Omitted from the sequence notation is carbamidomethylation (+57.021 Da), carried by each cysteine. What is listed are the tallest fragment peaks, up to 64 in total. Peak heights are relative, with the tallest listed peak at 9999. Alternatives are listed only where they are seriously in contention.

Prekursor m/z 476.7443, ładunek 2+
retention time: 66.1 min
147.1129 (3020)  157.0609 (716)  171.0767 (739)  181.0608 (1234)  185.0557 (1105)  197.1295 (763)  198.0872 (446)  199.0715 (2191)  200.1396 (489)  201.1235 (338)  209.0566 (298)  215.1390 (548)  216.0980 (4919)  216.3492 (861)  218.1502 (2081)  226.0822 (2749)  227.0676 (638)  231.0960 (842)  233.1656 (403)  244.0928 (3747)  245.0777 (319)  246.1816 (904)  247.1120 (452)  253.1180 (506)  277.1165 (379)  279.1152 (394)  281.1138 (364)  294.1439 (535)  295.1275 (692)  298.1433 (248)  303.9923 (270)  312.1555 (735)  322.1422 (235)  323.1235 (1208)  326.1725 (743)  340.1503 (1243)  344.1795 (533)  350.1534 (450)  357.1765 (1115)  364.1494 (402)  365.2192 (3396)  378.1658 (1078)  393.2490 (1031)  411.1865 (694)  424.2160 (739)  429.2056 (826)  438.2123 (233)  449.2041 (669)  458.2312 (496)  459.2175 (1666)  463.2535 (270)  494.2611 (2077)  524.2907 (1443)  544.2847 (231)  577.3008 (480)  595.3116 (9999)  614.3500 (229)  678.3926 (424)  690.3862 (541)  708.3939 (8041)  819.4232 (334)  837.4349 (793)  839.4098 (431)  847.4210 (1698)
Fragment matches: 147.11 y1+ +K | 246.18 y2+ +V | 393.25 y3+ +F | 524.29 y4+ +M | 245.08 b2+ +ED | 227.07 b2-H2O+ | 340.15 b3-H2O+ | 411.19 b4-H2O+
Proposed peptides:
1. EDLAMFVK 0.90
Calculated monoisotopic mass: 951.4736 Da; Mass error: +0.5 ppm; From protein: procollagen-proline 3-dioxygenase (P3H2, A6QLY3); Residues: 364-371; Protein's organism: Bos taurus

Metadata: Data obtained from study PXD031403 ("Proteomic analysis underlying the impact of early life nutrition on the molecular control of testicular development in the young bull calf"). Species sampled: Bos taurus. Conditions of this sample: material: testes parenchyma. The sample was digested using trypsin. Setup: Q Exactive, HCD.